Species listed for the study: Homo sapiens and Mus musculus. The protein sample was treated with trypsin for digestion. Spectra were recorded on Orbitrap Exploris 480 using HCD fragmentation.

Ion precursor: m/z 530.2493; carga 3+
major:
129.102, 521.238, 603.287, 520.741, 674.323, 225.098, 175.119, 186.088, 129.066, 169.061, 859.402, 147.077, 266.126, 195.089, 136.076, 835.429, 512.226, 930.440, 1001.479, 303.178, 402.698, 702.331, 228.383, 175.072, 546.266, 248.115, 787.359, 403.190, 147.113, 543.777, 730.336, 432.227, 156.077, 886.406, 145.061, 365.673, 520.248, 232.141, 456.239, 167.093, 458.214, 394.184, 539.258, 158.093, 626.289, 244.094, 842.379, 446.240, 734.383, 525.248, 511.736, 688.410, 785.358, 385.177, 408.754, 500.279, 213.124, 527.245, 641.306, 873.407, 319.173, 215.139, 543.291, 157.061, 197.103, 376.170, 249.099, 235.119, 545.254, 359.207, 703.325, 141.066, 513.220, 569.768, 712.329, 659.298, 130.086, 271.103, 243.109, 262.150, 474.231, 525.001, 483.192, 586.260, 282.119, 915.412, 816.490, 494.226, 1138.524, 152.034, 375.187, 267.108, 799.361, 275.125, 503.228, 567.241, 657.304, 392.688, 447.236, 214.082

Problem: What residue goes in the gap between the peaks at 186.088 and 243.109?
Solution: Here the gap is 57.021, a match for glycine (G) with its residue mass of 57.021.

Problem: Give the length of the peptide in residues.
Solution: Residues: 17.

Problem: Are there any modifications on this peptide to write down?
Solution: Modifications to report: none.

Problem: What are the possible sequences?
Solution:
1. GQGAHHAAGQAGNEAGR - secure

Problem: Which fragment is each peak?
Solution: y6 (603.287) | y7 (674.323) | b3-H2O (225.098) | y1 (175.119) | b2 (186.088) | b2-NH3 (169.061) | y9 (859.402) | int(GAH) (266.126) | y10 (930.440) | y11 (1001.479) | y3 (303.178) | y15^2 (702.331) | y5 (546.266) | b9 (787.359) | b8 (730.336) | b8^2 (365.673) | y2 (232.141) | b10^2 (458.214) | b9^2 (394.184) | a2 (158.093) | y9-NH3 (842.379) | y8-NH3 (785.358) | b9-H2O^2 (385.177) | y12^2 (569.768) | b8-H2O (712.329) | b7 (659.298) | b3 (243.109) | y6-NH3 (586.260) | b10 (915.412) | y12 (1138.524) | y7-NH3 (657.304) | y8-H2O^2 (392.688)

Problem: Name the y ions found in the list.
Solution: y1, y2, y3, y5, y6, y7, y9, y10, y11, y12 and y15.